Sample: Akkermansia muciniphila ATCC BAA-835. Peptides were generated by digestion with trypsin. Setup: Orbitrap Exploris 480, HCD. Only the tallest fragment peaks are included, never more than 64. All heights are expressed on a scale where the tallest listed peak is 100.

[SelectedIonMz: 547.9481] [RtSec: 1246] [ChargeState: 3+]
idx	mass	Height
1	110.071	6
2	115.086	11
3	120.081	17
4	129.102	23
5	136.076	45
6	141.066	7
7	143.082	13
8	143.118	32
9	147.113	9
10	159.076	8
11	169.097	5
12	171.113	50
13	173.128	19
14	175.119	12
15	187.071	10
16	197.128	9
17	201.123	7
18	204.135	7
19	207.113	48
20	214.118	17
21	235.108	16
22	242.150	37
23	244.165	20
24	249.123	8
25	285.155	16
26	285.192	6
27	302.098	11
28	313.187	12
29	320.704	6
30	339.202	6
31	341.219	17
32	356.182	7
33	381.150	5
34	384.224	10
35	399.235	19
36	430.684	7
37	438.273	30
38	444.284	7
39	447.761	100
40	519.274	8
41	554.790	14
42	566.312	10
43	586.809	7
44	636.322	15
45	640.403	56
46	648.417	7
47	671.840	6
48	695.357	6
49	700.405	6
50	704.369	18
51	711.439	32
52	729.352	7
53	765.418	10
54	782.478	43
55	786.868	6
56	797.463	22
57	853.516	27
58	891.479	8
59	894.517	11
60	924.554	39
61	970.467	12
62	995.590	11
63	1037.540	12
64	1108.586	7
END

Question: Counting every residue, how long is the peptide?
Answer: Peptide length = 15 residues.

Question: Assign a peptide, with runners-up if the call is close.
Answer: AYFETGSHTPLPPPK [very high]

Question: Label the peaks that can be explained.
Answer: y3++ (171.11); a2 (207.11); imm Y (136.08); y4 (438.27); y1-H2O (129.10); y2 (244.17); y13++ (704.37); imm F (120.08); y3 (341.22); b2 (235.11); y11++ (566.31); y1 (147.11); y13-H2O++ (695.36); imm H (110.07)

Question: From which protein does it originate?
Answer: Type I restriction enzyme endonuclease subunit (Amuc_1913, B2UNL0), residues 1004 to 1018.

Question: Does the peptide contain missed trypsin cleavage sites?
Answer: Missed sites: 0.